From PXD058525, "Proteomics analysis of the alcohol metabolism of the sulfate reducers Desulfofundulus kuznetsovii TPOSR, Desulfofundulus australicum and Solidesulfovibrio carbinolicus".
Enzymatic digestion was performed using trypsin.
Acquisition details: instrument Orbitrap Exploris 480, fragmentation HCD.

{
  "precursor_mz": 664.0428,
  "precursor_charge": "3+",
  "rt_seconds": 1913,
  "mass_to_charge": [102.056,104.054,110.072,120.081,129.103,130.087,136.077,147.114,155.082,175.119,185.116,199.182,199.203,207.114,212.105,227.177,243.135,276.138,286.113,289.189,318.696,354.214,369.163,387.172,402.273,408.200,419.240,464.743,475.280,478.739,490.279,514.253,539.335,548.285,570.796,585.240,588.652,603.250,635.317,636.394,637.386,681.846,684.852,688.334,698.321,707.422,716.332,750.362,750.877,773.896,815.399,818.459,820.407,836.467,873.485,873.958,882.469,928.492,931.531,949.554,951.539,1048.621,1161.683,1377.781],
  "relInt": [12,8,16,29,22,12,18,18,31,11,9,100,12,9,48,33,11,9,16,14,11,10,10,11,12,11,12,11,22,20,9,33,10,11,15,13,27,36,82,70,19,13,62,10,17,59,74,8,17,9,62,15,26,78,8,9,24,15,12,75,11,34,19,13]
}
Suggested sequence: LIPGMTSELVIEAPHIAAK
Reliability: confident, 99%
Next best: -
Molecular formula: C90H152N22O26S
Calculated monoisotopic mass: 1989.0969 Da
Mass error: +4.9 ppm
Explained intensity: 48%
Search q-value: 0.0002
From protein: Sulfide/dihydroorotate dehydrogenase-like FAD/NAD-binding protein (C3Y92_04745, A0A4P6HHU1)
Location: 11-29
Neutral mass: 1989.107 Da
Order not shown by the fragments: P3-T6, S7-L9
Ions assigned: immonium E (102.056); immonium M (104.054); immonium H (110.072); y1-H2O (129.103); y1-NH3 (130.087); y1 (147.114); int PG (155.082); a2 (199.182); b2 (227.177); int EL (243.135); y3 (289.189); y6 2+ (318.696); y7 2+ (354.214); int PGMT (387.172); y4 (402.273); int APHI (419.240); y9 2+ (475.280); int PHIAA (490.279); y5 (539.335); y17 3+ (588.652); int PGMTSE (603.250); y7 (707.422); y8-H2O (818.459); y8 (836.467); y17-NH3 2+ (873.958); y17 2+ (882.469); y9 (949.554); y10 (1048.621); y13 (1377.781)